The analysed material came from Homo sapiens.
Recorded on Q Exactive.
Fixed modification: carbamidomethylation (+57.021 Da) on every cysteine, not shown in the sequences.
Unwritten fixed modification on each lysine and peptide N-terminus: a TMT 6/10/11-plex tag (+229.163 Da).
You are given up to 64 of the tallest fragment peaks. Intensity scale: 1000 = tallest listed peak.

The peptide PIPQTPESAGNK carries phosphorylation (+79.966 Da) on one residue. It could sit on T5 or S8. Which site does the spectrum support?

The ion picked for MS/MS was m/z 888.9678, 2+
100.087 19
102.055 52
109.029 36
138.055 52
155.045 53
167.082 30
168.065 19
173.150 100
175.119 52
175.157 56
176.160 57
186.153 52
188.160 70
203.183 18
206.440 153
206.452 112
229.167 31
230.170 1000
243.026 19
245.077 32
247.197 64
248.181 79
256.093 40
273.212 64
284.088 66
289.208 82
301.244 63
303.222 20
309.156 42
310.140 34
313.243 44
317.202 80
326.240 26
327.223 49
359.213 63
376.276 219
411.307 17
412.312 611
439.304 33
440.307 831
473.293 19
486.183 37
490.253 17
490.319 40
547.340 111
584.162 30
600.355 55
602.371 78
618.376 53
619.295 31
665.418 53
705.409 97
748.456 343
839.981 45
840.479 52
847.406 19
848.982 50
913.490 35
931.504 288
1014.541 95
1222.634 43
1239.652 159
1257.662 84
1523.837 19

Looking at y5 at 705.409 and y7 at 931.504, the match is with T5, not with S8. The site is T5, and the peptide is written PIPQT(+79.97)PESAGNK.

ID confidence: very strong
Interpreted peaks: [(102.055, "immonium E"), (230.170, "whole tag"), (327.223, "b1"), (376.276, "y1"), (412.312, "a2"), (440.307, "b2"), (473.293, "y2-17"), (490.319, "y2"), (547.340, "y3"), (618.376, "y4"), (665.418, "b4"), (705.409, "y5"), (748.456, "b5-98"), (839.981, "prec-98^2"), (840.479, "prec-98^2 isotope"), (913.490, "y7-18"), (931.504, "y7"), (1014.541, "y8-98"), (1239.652, "y10-98")]